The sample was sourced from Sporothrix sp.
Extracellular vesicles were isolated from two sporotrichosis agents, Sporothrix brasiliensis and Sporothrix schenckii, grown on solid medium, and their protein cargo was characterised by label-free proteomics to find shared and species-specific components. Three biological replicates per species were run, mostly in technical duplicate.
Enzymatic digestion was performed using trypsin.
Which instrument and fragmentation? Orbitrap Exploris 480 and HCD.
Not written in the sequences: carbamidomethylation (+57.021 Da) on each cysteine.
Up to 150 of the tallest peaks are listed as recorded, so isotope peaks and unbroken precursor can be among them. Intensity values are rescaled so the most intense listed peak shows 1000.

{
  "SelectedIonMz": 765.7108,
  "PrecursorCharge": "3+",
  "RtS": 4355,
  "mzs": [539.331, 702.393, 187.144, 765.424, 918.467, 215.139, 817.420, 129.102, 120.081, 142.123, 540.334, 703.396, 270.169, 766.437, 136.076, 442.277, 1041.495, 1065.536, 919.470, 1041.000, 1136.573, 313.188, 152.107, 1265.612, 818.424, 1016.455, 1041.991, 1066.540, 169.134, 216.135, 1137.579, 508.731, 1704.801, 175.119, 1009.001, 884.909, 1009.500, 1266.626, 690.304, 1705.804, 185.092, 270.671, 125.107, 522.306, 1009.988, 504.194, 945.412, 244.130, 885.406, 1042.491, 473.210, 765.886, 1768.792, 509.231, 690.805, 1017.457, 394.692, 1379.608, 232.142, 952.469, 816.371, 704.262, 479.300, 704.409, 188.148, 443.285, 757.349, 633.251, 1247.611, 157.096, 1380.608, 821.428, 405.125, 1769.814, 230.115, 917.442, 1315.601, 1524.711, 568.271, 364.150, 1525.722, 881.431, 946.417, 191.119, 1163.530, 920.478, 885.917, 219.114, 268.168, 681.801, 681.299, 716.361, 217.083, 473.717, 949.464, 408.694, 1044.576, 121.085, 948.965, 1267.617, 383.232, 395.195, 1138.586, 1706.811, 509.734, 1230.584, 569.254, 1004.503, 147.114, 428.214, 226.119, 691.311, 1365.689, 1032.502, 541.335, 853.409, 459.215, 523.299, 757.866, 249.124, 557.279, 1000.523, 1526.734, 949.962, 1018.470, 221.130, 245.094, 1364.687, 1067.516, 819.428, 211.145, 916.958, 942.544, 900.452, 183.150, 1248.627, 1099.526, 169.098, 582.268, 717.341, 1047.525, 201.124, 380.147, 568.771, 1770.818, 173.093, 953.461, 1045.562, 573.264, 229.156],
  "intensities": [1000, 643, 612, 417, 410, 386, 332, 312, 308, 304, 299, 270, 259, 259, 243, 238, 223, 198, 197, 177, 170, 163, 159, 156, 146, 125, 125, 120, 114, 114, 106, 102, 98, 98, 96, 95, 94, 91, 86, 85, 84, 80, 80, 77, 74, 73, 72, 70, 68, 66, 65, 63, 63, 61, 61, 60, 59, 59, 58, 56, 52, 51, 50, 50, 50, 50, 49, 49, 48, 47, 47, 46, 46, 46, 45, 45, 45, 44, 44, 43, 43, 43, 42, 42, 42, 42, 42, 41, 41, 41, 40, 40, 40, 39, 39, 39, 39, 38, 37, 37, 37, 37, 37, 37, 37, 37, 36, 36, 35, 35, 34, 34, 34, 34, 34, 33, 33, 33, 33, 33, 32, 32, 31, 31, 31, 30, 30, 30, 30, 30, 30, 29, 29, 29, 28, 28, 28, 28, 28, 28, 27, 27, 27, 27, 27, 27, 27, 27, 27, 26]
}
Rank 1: LTPSKPM(+15.99)CVEAFTDYPPLGR
Confidence: 0.99
Modifications: oxidation on M7
Formula: C102H159N25O31S2
Precursor mass error: +1.3 ppm
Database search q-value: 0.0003
Neutral mass: 2294.111 Da
Order taken from the database: L1-T2, P3-K5, P6-M7, P17-L18
Interpreted peaks: 539.331 (y5), 702.393 (y6), 187.144 (a2), 918.467 (y8), 215.139 (b2), 817.420 (y7), 120.081 (imm F), 540.334 (y5 isotope), 703.396 (y6 isotope), 270.169 (y5^2), 136.076 (imm Y), 442.277 (y4), 1041.495 (y18^2 isotope), 1065.536 (y9), 919.470 (y8 isotope), 1041.000 (y18^2), 1136.573 (y10), 313.188 (internal PSK), 1265.612 (y11), 818.424 (y7 isotope), 1041.991 (y18^2 2nd isotope), 1066.540 (y9 isotope), 216.135 (internal SK), 1137.579 (y10 isotope), 1704.801 (y15-64), 175.119 (y1), 1009.001 (y18-64^2), 884.909 (y15^2), 1009.500 (y18-64^2 isotope), 1266.626 (y11 isotope), 1705.804 (y15-64 isotope), 185.092 (internal PS), 270.671 (y5^2 isotope), 522.306 (y5-17), 504.194 (internal PM(+15.99)CV), 885.406 (y15^2 isotope), 1042.491 (y18^2 3rd isotope), 1768.792 (y15), 232.142 (y2), 188.148 (a2 isotope), 1247.611 (y11-18), 157.096 (internal PS-28), 405.125 (internal PM(+15.99)C), 1524.711 (y13), 364.150 (internal FTD), 1525.722 (y13 isotope), 191.119 (internal AF-28), 920.478 (y8 2nd isotope), 219.114 (internal AF), 268.168 (internal PLG), 217.083 (internal TD), 121.085 (imm F isotope), 1138.586 (y10 2nd isotope), 1706.811 (y15-64 2nd isotope), 1230.584 (b11), 1365.689 (y12 isotope), 1032.502 (b18^2), 541.335 (y5 2nd isotope), 249.124 (internal FT), 557.279 (internal PSKPM(+15.99)), 1526.734 (y13 2nd isotope), 221.130 (internal FT-28), 245.094 (internal PM(+15.99)), 1364.687 (y12), 819.428 (y7 2nd isotope), 211.145 (internal PL), 900.452 (y8-18), 183.150 (internal PL-28), 1047.525 (y9-18), 380.147 (internal TDY)